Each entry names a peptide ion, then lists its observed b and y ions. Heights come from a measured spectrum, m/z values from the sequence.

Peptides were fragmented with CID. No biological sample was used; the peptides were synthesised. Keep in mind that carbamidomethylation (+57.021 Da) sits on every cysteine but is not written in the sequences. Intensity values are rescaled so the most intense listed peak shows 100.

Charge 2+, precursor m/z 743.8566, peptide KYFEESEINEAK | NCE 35
<pre>
moz = 218.150; relInt = 6; id = y2
moz = 292.166; relInt = 9; id = b2
moz = 347.193; relInt = 3; id = y3
moz = 352.185; relInt = 1; id = y6^2+
moz = 439.234; relInt = 5; id = b3
moz = 457.201; relInt = 1; id = b7^2+
moz = 461.235; relInt = 14; id = y4
moz = 513.743; relInt = 1; id = b8^2+
moz = 568.277; relInt = 9; id = b4
moz = 570.764; relInt = 2; id = b9^2+
moz = 574.320; relInt = 21; id = y5
moz = 598.278; relInt = 1; id = y10^2+
moz = 635.285; relInt = 10; id = b10^2+
moz = 670.804; relInt = 2; id = b11^2+
moz = 679.809; relInt = 9; id = y11^2+
moz = 697.319; relInt = 13; id = b5
moz = 703.362; relInt = 12; id = y6
moz = 784.351; relInt = 5; id = b6
moz = 790.394; relInt = 45; id = y7
moz = 913.394; relInt = 16; id = b7
moz = 919.437; relInt = 47; id = y8
moz = 1026.478; relInt = 23; id = b8
moz = 1048.479; relInt = 48; id = y9
moz = 1140.521; relInt = 10; id = b9
moz = 1195.548; relInt = 100; id = y10
moz = 1269.563; relInt = 36; id = b10
moz = 1340.600; relInt = 21; id = b11
moz = 1358.611; relInt = 80; id = y11
</pre>

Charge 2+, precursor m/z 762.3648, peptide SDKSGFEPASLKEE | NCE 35
<pre>
moz = 277.103; relInt = 4; id = y2
moz = 331.161; relInt = 7; id = b3
moz = 376.167; relInt = 1; id = b7^2+
moz = 387.206; relInt = 2; id = y7^2+
moz = 405.198; relInt = 26; id = y3
moz = 418.193; relInt = 9; id = b4
moz = 460.211; relInt = 1; id = b9^2+
moz = 475.215; relInt = 4; id = b5
moz = 503.727; relInt = 1; id = b10^2+
moz = 518.282; relInt = 13; id = y4
moz = 525.261; relInt = 1; id = y9^2+
moz = 560.269; relInt = 1; id = b11^2+
moz = 597.288; relInt = 2; id = y11^2+
moz = 605.314; relInt = 23; id = y5
moz = 622.283; relInt = 20; id = b6
moz = 624.317; relInt = 7; id = b12^2+
moz = 661.335; relInt = 100; id = y12^2+
moz = 676.351; relInt = 5; id = y6
moz = 688.838; relInt = 87; id = b13^2+
moz = 718.849; relInt = 5; id = y13^2+
moz = 751.326; relInt = 42; id = b7
moz = 773.404; relInt = 83; id = y7
moz = 848.378; relInt = 2; id = b8
moz = 902.447; relInt = 27; id = y8
moz = 919.416; relInt = 19; id = b9
moz = 1006.448; relInt = 17; id = b10
moz = 1049.515; relInt = 11; id = y9
moz = 1106.536; relInt = 34; id = y10
moz = 1119.532; relInt = 48; id = b11
moz = 1193.568; relInt = 52; id = y11
moz = 1247.627; relInt = 24; id = b12
moz = 1321.663; relInt = 2; id = y12
moz = 1376.669; relInt = 1; id = b13
</pre>

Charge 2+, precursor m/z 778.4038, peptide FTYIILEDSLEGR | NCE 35
<pre>
moz = 232.140; relInt = 8; id = y2
moz = 249.123; relInt = 3; id = b2
moz = 361.183; relInt = 21; id = y3
moz = 403.188; relInt = 1; id = y7^2+
moz = 412.187; relInt = 10; id = b3
moz = 474.267; relInt = 16; id = y4
moz = 516.272; relInt = 4; id = y9^2+
moz = 525.271; relInt = 32; id = b4
moz = 561.299; relInt = 21; id = y5
moz = 572.814; relInt = 2; id = y10^2+
moz = 638.355; relInt = 39; id = b5
moz = 654.346; relInt = 15; id = y11^2+
moz = 676.326; relInt = 54; id = y6
moz = 751.439; relInt = 52; id = b6
moz = 805.369; relInt = 77; id = y7
moz = 880.482; relInt = 24; id = b7
moz = 918.453; relInt = 100; id = y8
moz = 995.508; relInt = 13; id = b8
moz = 1031.537; relInt = 68; id = y9
moz = 1082.540; relInt = 11; id = b9
moz = 1144.621; relInt = 12; id = y10
moz = 1195.625; relInt = 11; id = b10
moz = 1307.684; relInt = 10; id = y11
moz = 1324.667; relInt = 18; id = b11
moz = 1381.689; relInt = 4; id = b12
moz = 1408.732; relInt = 1; id = y12
</pre>

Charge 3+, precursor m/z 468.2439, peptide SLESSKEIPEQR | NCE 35
<pre>
moz = 152.092; relInt = 1; id = y2^2+
moz = 175.119; relInt = 1; id = y1
moz = 201.123; relInt = 12; id = b2
moz = 216.614; relInt = 1; id = y3^2+
moz = 265.140; relInt = 34; id = y4^2+
moz = 303.178; relInt = 3; id = y2
moz = 316.666; relInt = 1; id = b6^2+
moz = 321.682; relInt = 2; id = y5^2+
moz = 330.166; relInt = 3; id = b3
moz = 381.187; relInt = 2; id = b7^2+
moz = 386.203; relInt = 1; id = y6^2+
moz = 417.198; relInt = 1; id = b4
moz = 432.220; relInt = 4; id = y3
moz = 437.729; relInt = 17; id = b8^2+
moz = 450.251; relInt = 1; id = y7^2+
moz = 486.256; relInt = 1; id = b9^2+
moz = 493.767; relInt = 3; id = y8^2+
moz = 504.230; relInt = 1; id = b5
moz = 529.273; relInt = 50; id = y4
moz = 537.283; relInt = 20; id = y9^2+
moz = 550.777; relInt = 1; id = b10^2+
moz = 601.804; relInt = 100; id = y10^2+
moz = 614.806; relInt = 1; id = b11^2+
moz = 632.325; relInt = 1; id = b6
moz = 642.357; relInt = 1; id = y5
moz = 658.346; relInt = 1; id = y11^2+
moz = 761.368; relInt = 17; id = b7
moz = 771.400; relInt = 1; id = y6
moz = 874.452; relInt = 11; id = b8
moz = 899.495; relInt = 1; id = y7
moz = 971.504; relInt = 1; id = b9
</pre>

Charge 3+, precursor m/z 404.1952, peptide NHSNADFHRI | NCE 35
<pre>
moz = 132.102; relInt = 1; id = y1
moz = 213.135; relInt = 9; id = y3^2+
moz = 227.096; relInt = 1; id = b4^2+
moz = 252.109; relInt = 11; id = b2
moz = 262.614; relInt = 1; id = b5^2+
moz = 286.669; relInt = 100; id = y4^2+
moz = 288.203; relInt = 6; id = y2
moz = 320.128; relInt = 2; id = b6^2+
moz = 339.141; relInt = 1; id = b3
moz = 344.182; relInt = 3; id = y5^2+
moz = 379.701; relInt = 2; id = y6^2+
moz = 425.262; relInt = 15; id = y3
moz = 436.722; relInt = 2; id = y7^2+
moz = 453.184; relInt = 3; id = b4
moz = 462.191; relInt = 1; id = b8^2+
moz = 480.238; relInt = 23; id = y8^2+
moz = 524.221; relInt = 4; id = b5
moz = 540.242; relInt = 2; id = b9^2+
moz = 572.330; relInt = 9; id = y4
moz = 639.248; relInt = 23; id = b6
moz = 687.357; relInt = 2; id = y5
moz = 758.394; relInt = 1; id = y6
moz = 786.317; relInt = 1; id = b7
moz = 872.437; relInt = 1; id = y7
moz = 923.375; relInt = 1; id = b8
</pre>

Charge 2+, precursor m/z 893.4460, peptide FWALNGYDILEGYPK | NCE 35
<pre>
moz = 334.155; relInt = 29; id = b2
moz = 405.192; relInt = 33; id = b3
moz = 407.229; relInt = 6; id = y3
moz = 464.250; relInt = 22; id = y4
moz = 518.276; relInt = 14; id = b4
moz = 549.279; relInt = 2; id = y9^2+
moz = 577.790; relInt = 3; id = y10^2+
moz = 593.293; relInt = 24; id = y5
moz = 632.319; relInt = 12; id = b5
moz = 634.812; relInt = 5; id = y11^2+
moz = 689.341; relInt = 4; id = b6
moz = 691.354; relInt = 5; id = y12^2+
moz = 706.377; relInt = 28; id = y6
moz = 726.872; relInt = 8; id = y13^2+
moz = 819.461; relInt = 34; id = y7
moz = 852.404; relInt = 22; id = b7
moz = 934.488; relInt = 48; id = y8
moz = 967.431; relInt = 7; id = b8
moz = 1080.515; relInt = 11; id = b9
moz = 1097.551; relInt = 28; id = y9
moz = 1154.573; relInt = 92; id = y10
moz = 1193.599; relInt = 8; id = b10
moz = 1268.616; relInt = 100; id = y11
moz = 1322.642; relInt = 13; id = b11
moz = 1379.663; relInt = 6; id = b12
moz = 1381.700; relInt = 43; id = y12
moz = 1452.737; relInt = 53; id = y13
moz = 1542.726; relInt = 38; id = b13
moz = 1638.816; relInt = 3; id = y14
moz = 1639.779; relInt = 2; id = b14
</pre>

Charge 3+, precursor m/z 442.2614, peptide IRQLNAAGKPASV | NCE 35
<pre>
moz = 205.118; relInt = 2; id = y2
moz = 251.155; relInt = 1; id = y5^2+
moz = 256.171; relInt = 1; id = b4^2+
moz = 270.192; relInt = 2; id = b2
moz = 279.666; relInt = 1; id = y6^2+
moz = 313.193; relInt = 15; id = b5^2+
moz = 315.184; relInt = 15; id = y7^2+
moz = 348.711; relInt = 24; id = b6^2+
moz = 350.703; relInt = 12; id = y8^2+
moz = 373.208; relInt = 4; id = y4
moz = 384.230; relInt = 55; id = b7^2+
moz = 398.251; relInt = 4; id = b3
moz = 407.725; relInt = 6; id = y9^2+
moz = 412.741; relInt = 3; id = b8^2+
moz = 464.267; relInt = 1; id = y10^2+
moz = 476.788; relInt = 3; id = b9^2+
moz = 501.303; relInt = 3; id = y5
moz = 511.335; relInt = 6; id = b4
moz = 525.314; relInt = 1; id = b10^2+
moz = 528.296; relInt = 2; id = y11^2+
moz = 558.325; relInt = 100; id = y6
moz = 560.833; relInt = 8; id = b11^2+
moz = 604.349; relInt = 18; id = b12^2+
moz = 606.346; relInt = 1; id = y12^2+
moz = 625.378; relInt = 8; id = b5
moz = 629.362; relInt = 26; id = y7
moz = 696.415; relInt = 11; id = b6
moz = 700.399; relInt = 10; id = y8
moz = 767.452; relInt = 1; id = b7
moz = 814.442; relInt = 1; id = y9
moz = 824.474; relInt = 1; id = b8
moz = 927.526; relInt = 1; id = y10
</pre>